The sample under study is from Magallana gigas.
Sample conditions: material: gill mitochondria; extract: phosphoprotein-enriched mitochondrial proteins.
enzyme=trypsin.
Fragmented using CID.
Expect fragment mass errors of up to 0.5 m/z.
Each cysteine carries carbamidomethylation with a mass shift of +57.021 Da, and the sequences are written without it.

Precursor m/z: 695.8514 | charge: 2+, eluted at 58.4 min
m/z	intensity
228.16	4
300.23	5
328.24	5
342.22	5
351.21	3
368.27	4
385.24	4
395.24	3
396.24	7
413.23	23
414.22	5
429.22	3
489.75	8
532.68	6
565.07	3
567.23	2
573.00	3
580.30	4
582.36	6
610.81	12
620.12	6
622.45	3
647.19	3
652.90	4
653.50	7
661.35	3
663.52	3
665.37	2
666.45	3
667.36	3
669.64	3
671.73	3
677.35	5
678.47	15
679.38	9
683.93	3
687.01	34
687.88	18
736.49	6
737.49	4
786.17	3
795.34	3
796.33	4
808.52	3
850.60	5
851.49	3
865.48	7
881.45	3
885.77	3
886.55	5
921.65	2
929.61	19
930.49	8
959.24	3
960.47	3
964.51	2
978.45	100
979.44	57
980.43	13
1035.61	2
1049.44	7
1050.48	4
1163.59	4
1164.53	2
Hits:
#1 LNNAPGSN(+0.98)FVSAAK | 90%
PTMs: deamidation on N8
Monoisotopic mass: 1389.6888 Da
Mass error: -0.4 ppm
Share of listed intensity explained: 52%
Explained peaks:
228.16	4	b2
300.23	5	unassigned
328.24	5	unassigned
342.22	5	b3
351.21	3	unassigned
368.27	4	unassigned
385.24	4	a4
395.24	3	b4-H2O
396.24	7	b4-NH3
413.23	23	b4
414.22	5	b4 isotope
429.22	3	unassigned
489.75	8	unassigned
532.68	6	unassigned
565.07	3	unassigned
567.23	2	b6
573.00	3	unassigned
580.30	4	unassigned
582.36	6	unassigned
610.81	12	unassigned
620.12	6	unassigned
622.45	3	y6
647.19	3	unassigned
652.90	4	unassigned
653.50	7	unassigned
661.35	3	unassigned
663.52	3	unassigned
665.37	2	unassigned
666.45	3	unassigned
667.36	3	unassigned
669.64	3	unassigned
671.73	3	unassigned
677.35	5	unassigned
678.47	15	unassigned
679.38	9	unassigned
683.93	3	unassigned
687.01	34	parent-H2O 2+
687.88	18	unassigned
736.49	6	unassigned
737.49	4	unassigned
786.17	3	unassigned
795.34	3	unassigned
796.33	4	unassigned
808.52	3	unassigned
850.60	5	unassigned
851.49	3	unassigned
865.48	7	unassigned
881.45	3	y9
885.77	3	unassigned
886.55	5	unassigned
921.65	2	unassigned
929.61	19	unassigned
930.49	8	unassigned
959.24	3	unassigned
960.47	3	unassigned
964.51	2	unassigned
978.45	100	y10
979.44	57	y10 isotope
980.43	13	unassigned
1035.61	2	unassigned
1049.44	7	y11
1050.48	4	y11 isotope
1163.59	4	y12
1164.53	2	y12 isotope